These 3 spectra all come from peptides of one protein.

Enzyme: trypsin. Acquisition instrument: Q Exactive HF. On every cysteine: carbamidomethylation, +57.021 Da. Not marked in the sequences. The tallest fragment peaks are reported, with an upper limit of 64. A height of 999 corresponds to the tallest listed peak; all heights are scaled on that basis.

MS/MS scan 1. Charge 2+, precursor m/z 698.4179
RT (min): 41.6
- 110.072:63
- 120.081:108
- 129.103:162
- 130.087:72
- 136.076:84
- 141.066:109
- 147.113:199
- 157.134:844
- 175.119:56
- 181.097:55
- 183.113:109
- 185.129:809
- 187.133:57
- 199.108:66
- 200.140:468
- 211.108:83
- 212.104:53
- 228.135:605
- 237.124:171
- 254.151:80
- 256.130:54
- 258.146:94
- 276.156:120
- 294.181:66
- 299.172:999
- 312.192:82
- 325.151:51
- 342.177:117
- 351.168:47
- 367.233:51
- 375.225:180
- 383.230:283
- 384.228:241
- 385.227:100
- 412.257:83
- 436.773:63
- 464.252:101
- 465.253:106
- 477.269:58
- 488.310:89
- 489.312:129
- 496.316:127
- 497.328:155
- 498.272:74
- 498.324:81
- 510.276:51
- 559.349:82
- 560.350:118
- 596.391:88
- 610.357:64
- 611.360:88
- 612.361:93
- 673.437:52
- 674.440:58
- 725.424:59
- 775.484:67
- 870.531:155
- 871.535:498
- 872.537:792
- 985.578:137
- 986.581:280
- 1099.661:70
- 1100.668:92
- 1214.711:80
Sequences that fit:
- ALNLNPTLAIVEK (99%)
Ion assignments: y1 at 147.11, y2 at 276.16, y3 at 375.23, y4 at 488.31, y5 at 559.35, y8 at 870.53, b2 at 185.13, b3 at 299.17, b4 at 412.26, y1-H2O at 129.10, y1-NH3 at 130.09, y2-H2O at 258.15, a2 at 157.13, internal PTL-H2O at 294.18, internal PTL at 312.19, internal NLN at 342.18, internal PTLA at 383.23, internal PTLAI at 496.32

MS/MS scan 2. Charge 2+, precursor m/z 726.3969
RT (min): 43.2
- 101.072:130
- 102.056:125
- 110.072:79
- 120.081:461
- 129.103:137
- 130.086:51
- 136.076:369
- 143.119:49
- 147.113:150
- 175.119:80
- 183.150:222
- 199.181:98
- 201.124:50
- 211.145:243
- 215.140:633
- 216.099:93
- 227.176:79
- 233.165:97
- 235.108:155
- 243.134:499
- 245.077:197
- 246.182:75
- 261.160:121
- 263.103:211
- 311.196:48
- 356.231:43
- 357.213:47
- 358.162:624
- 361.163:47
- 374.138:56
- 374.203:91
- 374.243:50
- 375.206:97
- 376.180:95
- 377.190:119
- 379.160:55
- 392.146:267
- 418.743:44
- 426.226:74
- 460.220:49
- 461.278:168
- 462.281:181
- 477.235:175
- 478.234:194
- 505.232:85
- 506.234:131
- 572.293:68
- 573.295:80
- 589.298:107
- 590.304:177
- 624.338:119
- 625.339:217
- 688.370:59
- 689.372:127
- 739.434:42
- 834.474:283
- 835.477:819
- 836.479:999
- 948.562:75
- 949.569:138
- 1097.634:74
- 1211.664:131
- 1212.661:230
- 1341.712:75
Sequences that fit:
- IEDFLPIYSQVK (99%)
Ion assignments: y1 at 147.11, y2 at 246.18, y3 at 374.24, y4 at 461.28, y5 at 624.34, y7 at 834.47, b2 at 243.13, b3 at 358.16, b4 at 505.23, y1-H2O at 129.10, y1-NH3 at 130.09, y3-H2O at 356.23, y3-NH3 at 357.21, a2 at 215.14, a4 at 477.24, internal EDF-H2O at 374.14, internal YSQ at 379.16, internal EDF at 392.15, internal YSQV at 478.23, internal PIYSQ at 589.30, internal PIYSQV at 688.37, imm Q at 101.07, imm E at 102.06, imm F at 120.08, imm Y at 136.08

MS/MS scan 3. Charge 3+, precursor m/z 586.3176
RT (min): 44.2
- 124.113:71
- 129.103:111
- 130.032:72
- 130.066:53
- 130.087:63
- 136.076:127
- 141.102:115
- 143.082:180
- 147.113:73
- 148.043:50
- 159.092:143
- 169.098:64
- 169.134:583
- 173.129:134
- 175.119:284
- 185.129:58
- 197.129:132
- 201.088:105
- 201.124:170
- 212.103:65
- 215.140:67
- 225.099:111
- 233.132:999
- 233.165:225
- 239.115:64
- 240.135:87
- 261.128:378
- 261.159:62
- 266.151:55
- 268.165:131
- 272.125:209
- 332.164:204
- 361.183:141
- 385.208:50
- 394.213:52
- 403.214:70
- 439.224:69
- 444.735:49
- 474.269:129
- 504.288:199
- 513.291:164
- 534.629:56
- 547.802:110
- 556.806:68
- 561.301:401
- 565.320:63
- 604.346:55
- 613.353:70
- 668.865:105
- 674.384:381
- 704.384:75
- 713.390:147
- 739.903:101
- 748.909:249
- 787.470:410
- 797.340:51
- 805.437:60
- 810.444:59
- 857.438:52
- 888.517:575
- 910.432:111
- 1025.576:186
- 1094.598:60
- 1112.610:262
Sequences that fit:
- M(+15.99)LAAELSHTLLSLGER (99%)
Ion assignments: y1 at 175.12, y3 at 361.18, y4 at 474.27, y5 at 561.30, y6 at 674.38, y7 at 787.47, y8 at 888.52, y9 at 1025.58, y9 2+ at 513.29, y10 at 1112.61, y10 2+ at 556.81, y11 2+ at 613.35, y13 2+ at 713.39, y14 2+ at 748.91, b2 at 261.13, b3 at 332.16, y9-H2O 2+ at 504.29, y10-H2O at 1094.60, y10-H2O 2+ at 547.80, y11-H2O 2+ at 604.35, y12-H2O 2+ at 668.87, y13-H2O 2+ at 704.38, y14-H2O 2+ at 739.90, b2-CH4SO at 197.13, b3-CH4SO at 268.17, a2 at 233.13, internal AA at 143.08, internal LS-CO at 173.13, internal LA at 185.13, internal AE at 201.09, internal LS at 201.12, internal TL at 215.14, internal SH at 225.10, internal HT at 239.12, internal AAE at 272.13, internal LAAE at 385.21

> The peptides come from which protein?
Myosin light chain alkali (A0A9E7YV02, Locusta migratoria).

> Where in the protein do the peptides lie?
ALNLNPTLAIVEK (38-50), IEDFLPIYSQVK (64-75), MLAAELSHTLLSLGER (101-116).

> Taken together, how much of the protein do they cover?
The peptides include 41 of the 162 residues of the protein (25%).